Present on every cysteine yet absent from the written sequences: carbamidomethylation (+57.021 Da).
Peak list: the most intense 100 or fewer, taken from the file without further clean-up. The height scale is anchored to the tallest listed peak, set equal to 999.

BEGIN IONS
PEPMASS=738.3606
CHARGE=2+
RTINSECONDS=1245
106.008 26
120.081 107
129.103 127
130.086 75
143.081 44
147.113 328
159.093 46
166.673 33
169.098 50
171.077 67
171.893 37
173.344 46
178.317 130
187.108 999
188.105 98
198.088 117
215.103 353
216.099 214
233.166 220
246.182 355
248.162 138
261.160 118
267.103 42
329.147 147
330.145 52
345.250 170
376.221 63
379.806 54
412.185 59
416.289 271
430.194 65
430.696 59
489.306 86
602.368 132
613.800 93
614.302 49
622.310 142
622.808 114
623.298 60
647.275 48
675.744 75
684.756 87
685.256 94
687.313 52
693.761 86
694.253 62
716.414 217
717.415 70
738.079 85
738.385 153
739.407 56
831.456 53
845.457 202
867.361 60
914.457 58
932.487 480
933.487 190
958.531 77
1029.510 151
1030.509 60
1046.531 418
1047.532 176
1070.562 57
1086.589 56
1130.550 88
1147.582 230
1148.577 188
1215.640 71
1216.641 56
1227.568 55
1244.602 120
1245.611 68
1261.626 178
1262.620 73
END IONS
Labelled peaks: 147.113: y1+, 246.182: y2+, 345.250: y3+, 416.289: y4+, 602.368: y5+, 716.414: y6+, 845.457: y7+, 932.487: y8+, 1046.531: y9+, 1147.582: y10+, 1261.626: y11+, 215.103: b2+, 329.147: b3+, 430.194: b4+, 129.103: y1-H2O+, 130.086: y1-NH3+, 1029.510: y9-NH3+, 1130.550: y10-NH3+, 1244.602: y11-NH3+, 622.310: y11-H2O++, 412.185: b4-H2O+, 187.108: a2+, 188.105: internal NT-CO, 198.088: internal NT-H2O, 216.099: internal NT, 330.145: internal NTN, 159.093: imm(W), 622.808: y11-H2O++ isotope, 717.415: y6+ isotope, 933.487: y8+ isotope, 1030.509: y9-NH3+ isotope, 1047.532: y9+ isotope, 1148.577: y10+ isotope, 1245.611: y11-NH3+ isotope, 1262.620: y11+ isotope
Top hit: DVNTNSENWAVVK, 0.99
Mods: none
Molecular formula: C63H98N18O23
Calculated monoisotopic mass: 1474.7052 Da
Precursor error: +1.0 ppm
Cleavages seen: 11 of 12
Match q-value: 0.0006
From protein: 3'-5' RNA helicase YTHDC2 (YTHDC2, Q9H6S0)
Location: 960-972
Taxon: Homo sapiens
Probable co-eluting peptide: FLEQQNQVLQTK (2+), giving 248.162: y2+, 261.160: b2+, 376.221: y3+, 489.306: y4+, 958.531: y8+, 1086.589: y9+, 1215.640: y10+

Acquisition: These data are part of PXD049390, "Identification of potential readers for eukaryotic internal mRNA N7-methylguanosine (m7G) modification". organism=Homo sapiens. Conditions of this sample: strain: HepG2; material: cell lysate; extract: biotinylated RNA probe streptavidin pull-down; fraction: gel band 02. The sample was digested using trypsin. Instrument for these spectra: Orbitrap Fusion Lumos.